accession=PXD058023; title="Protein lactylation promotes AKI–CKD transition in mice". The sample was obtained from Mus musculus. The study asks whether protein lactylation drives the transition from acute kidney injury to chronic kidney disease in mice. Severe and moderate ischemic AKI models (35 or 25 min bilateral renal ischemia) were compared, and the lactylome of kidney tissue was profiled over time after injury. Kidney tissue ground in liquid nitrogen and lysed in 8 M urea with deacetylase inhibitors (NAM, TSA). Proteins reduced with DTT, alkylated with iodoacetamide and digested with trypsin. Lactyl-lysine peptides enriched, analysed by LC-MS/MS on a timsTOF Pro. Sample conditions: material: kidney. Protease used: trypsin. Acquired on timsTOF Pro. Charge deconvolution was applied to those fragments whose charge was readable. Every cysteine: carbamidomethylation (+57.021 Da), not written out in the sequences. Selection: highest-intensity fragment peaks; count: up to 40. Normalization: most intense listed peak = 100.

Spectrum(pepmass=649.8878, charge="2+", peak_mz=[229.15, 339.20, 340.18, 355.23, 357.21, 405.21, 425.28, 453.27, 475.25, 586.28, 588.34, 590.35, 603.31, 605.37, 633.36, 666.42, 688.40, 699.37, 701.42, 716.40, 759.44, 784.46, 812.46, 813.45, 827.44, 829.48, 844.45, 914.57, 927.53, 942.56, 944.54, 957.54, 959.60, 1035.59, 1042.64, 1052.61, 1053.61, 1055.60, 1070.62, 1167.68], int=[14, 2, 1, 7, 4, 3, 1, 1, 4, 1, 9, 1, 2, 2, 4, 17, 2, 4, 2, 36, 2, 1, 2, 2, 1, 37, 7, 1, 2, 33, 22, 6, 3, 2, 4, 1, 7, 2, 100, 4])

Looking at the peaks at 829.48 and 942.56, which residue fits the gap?
The spacing comes out at 113.08. That corresponds to leucine or isoleucine (L/I), residue mass 113.08.

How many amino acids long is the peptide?
10 residues long.

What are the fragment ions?
y2 at 229.15, y3 at 357.21, y5 at 633.36, y7 at 944.54, b3 at 355.23, b5 at 666.42, b6 at 829.48, b7 at 942.56, b8 at 1070.62, b9 at 1167.68, y3-H2O at 339.20, y3-NH3 at 340.18, y4-NH3 at 453.27, b8-H2O at 1052.61, a7 at 914.57, int YLQ at 405.21, int PK(+86.04)Y at 475.25, int PK(+86.04)YL at 588.34, int QPK(+86.04)Y at 603.31, int PK(+86.04)YLQ at 716.40, int PK(+86.04)YLQP at 813.45

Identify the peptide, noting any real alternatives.
LLQPK(+86.04)YLQPL, probability 0.90

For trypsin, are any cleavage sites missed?
No.

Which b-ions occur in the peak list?
b3, b5, b6, b7, b8 and b9.

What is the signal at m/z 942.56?
The peak at m/z 942.56 belongs to b7, i.e. the first 7 residues (LLQPKYL), charge 1+.